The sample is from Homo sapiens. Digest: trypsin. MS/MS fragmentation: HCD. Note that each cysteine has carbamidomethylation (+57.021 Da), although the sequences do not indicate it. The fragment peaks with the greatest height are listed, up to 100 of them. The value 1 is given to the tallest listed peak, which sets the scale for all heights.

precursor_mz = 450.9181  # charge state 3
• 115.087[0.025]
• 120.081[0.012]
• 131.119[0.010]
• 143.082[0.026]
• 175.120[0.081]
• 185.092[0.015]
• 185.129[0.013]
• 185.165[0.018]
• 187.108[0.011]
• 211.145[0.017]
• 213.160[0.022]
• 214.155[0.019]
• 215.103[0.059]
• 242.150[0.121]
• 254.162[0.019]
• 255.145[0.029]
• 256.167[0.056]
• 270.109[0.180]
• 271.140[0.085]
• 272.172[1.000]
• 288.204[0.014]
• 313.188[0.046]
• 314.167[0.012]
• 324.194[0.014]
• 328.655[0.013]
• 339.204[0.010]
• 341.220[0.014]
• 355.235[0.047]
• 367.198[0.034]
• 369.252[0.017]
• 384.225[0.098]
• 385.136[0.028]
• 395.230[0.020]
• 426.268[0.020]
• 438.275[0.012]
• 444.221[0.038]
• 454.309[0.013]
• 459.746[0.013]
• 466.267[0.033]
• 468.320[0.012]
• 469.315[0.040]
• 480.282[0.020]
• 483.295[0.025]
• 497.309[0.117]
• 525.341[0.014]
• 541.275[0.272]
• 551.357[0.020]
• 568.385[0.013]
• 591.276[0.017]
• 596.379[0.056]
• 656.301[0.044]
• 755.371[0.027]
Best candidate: AALQLVVDPGDPR
Match confidence: 0.99
Other candidates: -
Calculated mass: 1349.7303 Da
Share of listed intensity explained: 89%
Cleavages seen: 10 of 12
Taxon: Homo sapiens
Measured neutral mass: 1349.732 Da
Stretches of unproven order: G10-D11
Ions assigned:
115.087  a_2
143.082  b_2
175.120  y_1
185.129  AL internal
185.165  LV-CO internal
187.108  VD-CO internal
213.160  LV internal
214.155  LQ-CO internal
215.103  VD internal
242.150  LQ internal
254.162  y_2-H2O
255.145  y_2-NH3
256.167  b_3
270.109  DPG internal
271.140  y_5++
272.172  y_2
313.188  ALQ internal
328.655  y_6++
341.220  QLV internal
355.235  LQL internal
367.198  b_4-NH3
384.225  b_4
385.136  DPGD internal
444.221  y_4
469.315  a_5
480.282  b_5-NH3
497.309  b_5
541.275  y_5
568.385  a_6
596.379  b_6
656.301  y_6
755.371  y_7